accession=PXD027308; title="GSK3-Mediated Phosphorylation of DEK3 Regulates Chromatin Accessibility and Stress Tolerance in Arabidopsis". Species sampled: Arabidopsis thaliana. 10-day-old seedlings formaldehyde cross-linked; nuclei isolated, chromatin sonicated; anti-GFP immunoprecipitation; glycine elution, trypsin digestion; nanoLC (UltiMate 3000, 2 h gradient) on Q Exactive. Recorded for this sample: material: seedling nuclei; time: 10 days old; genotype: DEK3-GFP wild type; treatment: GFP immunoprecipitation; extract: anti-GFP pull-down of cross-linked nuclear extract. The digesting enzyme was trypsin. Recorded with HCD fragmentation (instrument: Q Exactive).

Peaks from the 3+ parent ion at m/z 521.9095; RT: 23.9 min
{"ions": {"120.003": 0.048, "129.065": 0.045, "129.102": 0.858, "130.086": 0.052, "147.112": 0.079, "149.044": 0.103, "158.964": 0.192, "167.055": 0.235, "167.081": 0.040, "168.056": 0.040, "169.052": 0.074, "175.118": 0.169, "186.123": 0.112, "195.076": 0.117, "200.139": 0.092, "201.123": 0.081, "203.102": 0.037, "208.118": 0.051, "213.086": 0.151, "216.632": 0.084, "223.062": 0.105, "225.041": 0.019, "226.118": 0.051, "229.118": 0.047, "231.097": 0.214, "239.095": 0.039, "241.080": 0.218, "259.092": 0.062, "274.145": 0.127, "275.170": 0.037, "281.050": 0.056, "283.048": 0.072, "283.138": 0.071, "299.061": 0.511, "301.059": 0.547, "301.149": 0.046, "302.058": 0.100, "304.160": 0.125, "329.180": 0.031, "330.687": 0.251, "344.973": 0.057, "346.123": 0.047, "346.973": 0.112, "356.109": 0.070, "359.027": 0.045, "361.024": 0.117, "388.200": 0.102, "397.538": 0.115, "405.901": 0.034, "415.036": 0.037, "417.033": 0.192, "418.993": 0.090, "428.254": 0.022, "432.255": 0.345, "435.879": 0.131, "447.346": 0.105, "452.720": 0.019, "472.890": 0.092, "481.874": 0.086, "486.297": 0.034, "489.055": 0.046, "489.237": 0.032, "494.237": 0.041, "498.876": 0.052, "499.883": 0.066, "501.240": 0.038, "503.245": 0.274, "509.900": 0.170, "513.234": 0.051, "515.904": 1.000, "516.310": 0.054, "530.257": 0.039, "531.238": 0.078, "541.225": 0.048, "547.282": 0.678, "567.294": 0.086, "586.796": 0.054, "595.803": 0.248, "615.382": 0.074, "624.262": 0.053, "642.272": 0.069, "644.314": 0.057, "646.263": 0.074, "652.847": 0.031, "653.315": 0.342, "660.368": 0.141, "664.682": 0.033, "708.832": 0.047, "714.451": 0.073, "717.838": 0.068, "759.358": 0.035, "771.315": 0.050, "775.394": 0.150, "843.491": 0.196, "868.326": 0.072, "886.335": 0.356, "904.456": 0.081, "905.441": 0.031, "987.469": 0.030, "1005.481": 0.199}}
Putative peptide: EEDGKTEDIDKER
Posterior probability: 0.99
Other possibilities: none
Chemical formula: C62H102N18O29; Calculated monoisotopic mass: 1562.7060 Da; Precursor error: +0.4 ppm; Matched intensity: 51%; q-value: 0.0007; Order not shown by the fragments: none
Annotation:
ion	m/z
y1	175.118
GK internal	186.123
DI-CO internal	201.123
y3-NH3++	208.118
y3++	216.632
DI internal	229.118
a2	231.097
b2-H2O	241.080
b2	259.092
y4++	274.145
DGK internal	301.149
y2	304.160
y5++	330.687
a3	346.123
b3-H2O	356.109
y6++	388.200
y10+++	397.538
y3	432.255
y11+++	435.879
y7++	452.720
y8-H2O++	494.237
y8++	503.245
parent-H2O+++	515.904
y4-NH3	530.257
b5-H2O	541.225
y4	547.282
y9++	567.294
y10-H2O++	586.796
y10++	595.803
b6-H2O	642.272
y11-H2O++	644.314
y11++	653.315
y5	660.368
y12-H2O++	708.832
y12++	717.838
b7-H2O	771.315
y6	775.394
b8-H2O	886.335
y8-H2O	987.469
y8	1005.481